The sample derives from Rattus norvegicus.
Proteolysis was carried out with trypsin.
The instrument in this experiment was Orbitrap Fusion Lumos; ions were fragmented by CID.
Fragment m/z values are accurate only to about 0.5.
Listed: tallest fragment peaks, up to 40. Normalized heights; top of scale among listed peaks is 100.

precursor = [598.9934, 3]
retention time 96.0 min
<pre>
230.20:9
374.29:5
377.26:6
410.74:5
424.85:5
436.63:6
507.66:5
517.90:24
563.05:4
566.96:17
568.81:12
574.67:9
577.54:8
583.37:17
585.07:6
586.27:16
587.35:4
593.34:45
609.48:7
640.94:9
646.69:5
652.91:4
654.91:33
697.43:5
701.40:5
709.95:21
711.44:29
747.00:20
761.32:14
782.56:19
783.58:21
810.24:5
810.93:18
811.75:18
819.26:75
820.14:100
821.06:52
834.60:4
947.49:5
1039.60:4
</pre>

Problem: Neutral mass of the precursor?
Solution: Using (m/z − 1.00728) × 3, the mass is 1793.958 Da.

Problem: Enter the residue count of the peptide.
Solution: Residues: 12.

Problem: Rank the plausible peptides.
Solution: (+229.16)-FNK(+229.16)GENC(+57.02)IAAGR [firm]

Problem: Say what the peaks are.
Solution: 374.29 (y4) | 377.26 (b1) | 424.85 (b3²⁺) | 517.90 (b5²⁺) | 574.67 (b6²⁺) | 593.34 (precursor-H2O³⁺) | 652.91 (y10²⁺) | 654.91 (b7²⁺) | 709.95 (y11²⁺) | 711.44 (b8²⁺) | 747.00 (b9²⁺) | 761.32 (y7) | 782.56 (b10²⁺) | 810.93 (b11²⁺) | 947.49 (y9)

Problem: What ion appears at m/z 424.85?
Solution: That's b3²⁺ at m/z 424.85, in other words the first 3 residues (FNK), charge 2+.

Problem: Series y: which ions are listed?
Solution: y4, y7, y9, y10 and y11.

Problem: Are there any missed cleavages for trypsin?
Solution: The enzyme failed to cut after K3, giving a count of 1.